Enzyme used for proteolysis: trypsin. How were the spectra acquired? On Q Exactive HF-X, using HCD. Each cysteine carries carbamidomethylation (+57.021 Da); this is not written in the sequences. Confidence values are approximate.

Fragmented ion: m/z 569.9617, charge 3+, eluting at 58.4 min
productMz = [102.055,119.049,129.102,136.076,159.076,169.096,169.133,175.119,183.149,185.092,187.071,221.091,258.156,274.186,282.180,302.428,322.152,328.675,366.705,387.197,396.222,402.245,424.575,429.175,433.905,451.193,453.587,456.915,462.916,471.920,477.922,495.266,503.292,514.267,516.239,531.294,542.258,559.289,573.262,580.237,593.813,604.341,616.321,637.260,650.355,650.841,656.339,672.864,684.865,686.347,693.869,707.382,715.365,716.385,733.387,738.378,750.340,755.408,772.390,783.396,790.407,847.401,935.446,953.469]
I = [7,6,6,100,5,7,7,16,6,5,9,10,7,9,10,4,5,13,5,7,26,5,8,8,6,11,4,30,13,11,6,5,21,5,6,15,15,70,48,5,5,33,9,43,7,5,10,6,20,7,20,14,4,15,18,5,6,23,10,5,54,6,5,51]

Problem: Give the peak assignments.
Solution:
175.119	y1
274.186	y2
402.245	y3
503.292	y4
604.341	y5
733.387	y6
790.407	y7
953.469	y8
169.096	b2
282.180	b3
396.222	b4
559.289	b5
656.339	b6
755.408	b7
715.365	y6-H2O
772.390	y7-H2O
387.197	y7-NH3(2+)
935.446	y8-H2O
542.258	b5-NH3
738.378	b7-NH3
531.294	a5
159.076	internal GE-CO
187.071	internal GE
221.091	internal YG
102.055	imm. E
136.076	imm. Y

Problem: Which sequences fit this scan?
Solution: PALNYPVYGETTQVR (confident)

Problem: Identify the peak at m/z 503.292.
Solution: m/z 503.292 is labelled y4, which refers to the last 4 residues (TQVR), charge 1+.

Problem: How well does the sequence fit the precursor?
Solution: m/z calculated: 569.9615. Resulting error: +0.3 ppm.

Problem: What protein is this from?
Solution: Proteoglycan 4 (PRG4, Q92954), residues 1286 to 1300.